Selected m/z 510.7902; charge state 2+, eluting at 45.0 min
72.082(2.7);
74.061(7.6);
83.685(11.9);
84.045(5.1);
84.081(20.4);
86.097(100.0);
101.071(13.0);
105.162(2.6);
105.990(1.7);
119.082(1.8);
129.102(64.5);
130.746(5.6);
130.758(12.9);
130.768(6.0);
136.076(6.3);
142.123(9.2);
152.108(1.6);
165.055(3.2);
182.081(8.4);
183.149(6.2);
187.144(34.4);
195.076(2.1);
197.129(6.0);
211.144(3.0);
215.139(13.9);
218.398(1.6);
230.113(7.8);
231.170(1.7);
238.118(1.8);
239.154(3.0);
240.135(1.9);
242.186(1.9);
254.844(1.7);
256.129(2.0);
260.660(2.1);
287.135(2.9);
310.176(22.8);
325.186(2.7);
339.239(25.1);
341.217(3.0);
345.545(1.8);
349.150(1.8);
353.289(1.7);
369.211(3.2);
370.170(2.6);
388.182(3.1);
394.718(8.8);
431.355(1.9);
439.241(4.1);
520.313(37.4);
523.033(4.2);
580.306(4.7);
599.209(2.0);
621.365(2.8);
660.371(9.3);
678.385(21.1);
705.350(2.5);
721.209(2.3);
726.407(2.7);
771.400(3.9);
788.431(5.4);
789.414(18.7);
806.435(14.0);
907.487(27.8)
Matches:
1) ITQGTPLKY	99%
PTMs: none
Molecular formula: C47H77N11O14
Theoretical neutral mass: 1019.5651 Da
Precursor error: +0.7 ppm
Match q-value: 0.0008
From protein: Nuclear receptor corepressor 2 (NCOR2, Q9Y618)
Residues: 1451-1459
Measured neutral mass: 1019.566 Da
Peak identities: 74.061 imm(T) | 84.045 imm(Q-NH3) | 84.081 imm(K-NH3) | 86.097 imm(L/I) | 101.071 imm(Q) | 136.076 imm(Y) | 182.081 y1+ | 183.149 PL-CO internal | 187.144 a2+ | 197.129 b2-H2O+ | 211.144 PL internal | 215.139 b2+ | 230.113 TQ internal | 238.118 GTP-H2O internal | 242.186 LK internal | 256.129 GTP internal | 260.660 y4++ | 287.135 TQG internal | 310.176 y2+ | 325.186 b3-H2O+ | 339.239 PLK internal | 369.211 GTPL internal | 388.182 TQGT internal | 394.718 y7-H2O++ | 520.313 y4+ | 580.306 b6-H2O+ | 621.365 y5+ | 660.371 y6-H2O+ | 678.385 y6+ | 788.431 y7-H2O+ | 789.414 y7-NH3+ | 806.435 y7+ | 907.487 y8+

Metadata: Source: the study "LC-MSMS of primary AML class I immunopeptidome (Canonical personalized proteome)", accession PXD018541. The material is from Homo sapiens. Which protease was used? None; the peptides were measured undigested. The data come from Q Exactive HF.